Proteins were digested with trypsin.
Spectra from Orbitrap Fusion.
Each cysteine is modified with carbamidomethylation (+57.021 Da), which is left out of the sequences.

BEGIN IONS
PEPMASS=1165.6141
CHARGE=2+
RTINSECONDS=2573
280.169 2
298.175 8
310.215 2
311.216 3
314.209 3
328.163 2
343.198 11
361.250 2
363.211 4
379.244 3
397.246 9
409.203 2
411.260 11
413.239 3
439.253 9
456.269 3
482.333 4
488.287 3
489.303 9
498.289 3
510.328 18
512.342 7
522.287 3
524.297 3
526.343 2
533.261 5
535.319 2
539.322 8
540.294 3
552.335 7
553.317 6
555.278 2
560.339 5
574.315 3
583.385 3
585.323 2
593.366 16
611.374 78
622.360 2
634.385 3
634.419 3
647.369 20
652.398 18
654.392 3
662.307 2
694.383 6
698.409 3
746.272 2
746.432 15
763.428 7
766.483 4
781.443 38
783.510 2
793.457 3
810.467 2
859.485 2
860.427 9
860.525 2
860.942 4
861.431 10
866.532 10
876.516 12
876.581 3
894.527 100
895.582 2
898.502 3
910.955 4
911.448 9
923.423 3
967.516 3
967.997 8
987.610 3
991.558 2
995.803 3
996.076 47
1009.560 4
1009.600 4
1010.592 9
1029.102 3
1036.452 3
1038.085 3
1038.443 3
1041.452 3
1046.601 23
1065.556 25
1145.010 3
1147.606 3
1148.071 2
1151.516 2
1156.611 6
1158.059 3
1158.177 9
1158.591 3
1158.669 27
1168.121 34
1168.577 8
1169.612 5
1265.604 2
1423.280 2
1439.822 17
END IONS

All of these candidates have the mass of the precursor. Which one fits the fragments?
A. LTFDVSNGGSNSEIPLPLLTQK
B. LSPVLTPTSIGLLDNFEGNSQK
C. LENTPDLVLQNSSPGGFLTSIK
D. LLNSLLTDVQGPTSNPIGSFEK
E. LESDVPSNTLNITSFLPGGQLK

B, sequence LSPVLTPTSIGLLDNFEGNSQK. b and y ions matched to peaks: 2 for A, 13 for B, 1 for C, 0 for D and 0 for E.

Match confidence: confident, 99%
Fragment matches:
m/z 533.261: y5
m/z 662.307: y6
m/z 923.423: y8
m/z 1038.443: y9
m/z 1151.516: y10
m/z 860.427: y16^2+
m/z 910.955: y17^2+
m/z 1065.556: y20^2+
m/z 298.175: b3
m/z 397.246: b4
m/z 510.328: b5
m/z 611.374: b6
m/z 1009.600: b10
m/z 280.169: b3-H2O
m/z 593.366: b6-H2O
m/z 482.333: a5
m/z 1156.611: p-H2O^2+
m/z 314.209: int VLT
m/z 411.260: int PVLT
m/z 413.239: int LTPT